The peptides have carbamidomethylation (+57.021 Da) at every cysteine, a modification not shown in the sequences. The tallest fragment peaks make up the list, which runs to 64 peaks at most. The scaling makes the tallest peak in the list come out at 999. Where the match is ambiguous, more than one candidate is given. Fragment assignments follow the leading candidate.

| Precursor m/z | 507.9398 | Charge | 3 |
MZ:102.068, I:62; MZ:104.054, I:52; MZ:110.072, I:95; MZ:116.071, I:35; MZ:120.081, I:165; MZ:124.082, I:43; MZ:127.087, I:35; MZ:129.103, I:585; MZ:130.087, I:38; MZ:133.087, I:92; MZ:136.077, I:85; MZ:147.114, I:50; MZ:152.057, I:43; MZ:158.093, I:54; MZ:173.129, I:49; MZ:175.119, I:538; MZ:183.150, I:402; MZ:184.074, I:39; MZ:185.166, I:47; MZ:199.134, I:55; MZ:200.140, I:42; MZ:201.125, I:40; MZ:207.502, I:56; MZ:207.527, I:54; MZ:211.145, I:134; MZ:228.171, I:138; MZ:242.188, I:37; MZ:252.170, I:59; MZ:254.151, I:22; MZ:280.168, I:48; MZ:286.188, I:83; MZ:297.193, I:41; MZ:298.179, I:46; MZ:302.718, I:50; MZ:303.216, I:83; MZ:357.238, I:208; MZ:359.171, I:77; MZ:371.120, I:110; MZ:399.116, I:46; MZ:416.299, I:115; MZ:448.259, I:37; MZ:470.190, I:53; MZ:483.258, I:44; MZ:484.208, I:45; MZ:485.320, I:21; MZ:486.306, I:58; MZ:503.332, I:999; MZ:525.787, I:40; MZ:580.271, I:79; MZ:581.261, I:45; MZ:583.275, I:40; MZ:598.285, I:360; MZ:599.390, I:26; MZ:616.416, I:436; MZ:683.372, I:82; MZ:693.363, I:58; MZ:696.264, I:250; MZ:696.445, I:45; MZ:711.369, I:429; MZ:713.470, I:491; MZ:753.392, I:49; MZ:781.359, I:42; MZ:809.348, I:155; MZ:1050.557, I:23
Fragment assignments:
- y1, 147.114
- y2, 303.216
- y3, 416.299
- y4, 503.332
- y4(2+), 252.170
- y1-18, 129.103
- y1-17, 130.087
- y2-17, 286.188
- y3-17(2+), 200.140
- y4-18, 485.320
- y4-17, 486.306
- M immonium, 104.054
Putative peptide: KEMM[Oxidation]QIIESLRK [0.50]; or KEM[Oxidation]MQIIESLRK [0.20]; or KEM[Oxidation]MQIEISLRK [0.15]; or other [0.15]
Neutral mass: 1520.798 Da

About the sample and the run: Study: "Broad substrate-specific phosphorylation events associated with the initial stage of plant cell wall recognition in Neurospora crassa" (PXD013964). The analysed material came from Neurospora crassa. Experimental condition: strain: FGSC 2489; genotype: wild type; medium: Vogel's salts, pre-grown on 2% sucrose; treatment: cellobiose; dose: 0.5%; time: 2 minute; extract: IMAC phosphopeptide enrichment. Protease used: trypsin. Measurements were performed with Q Exactive as the instrument.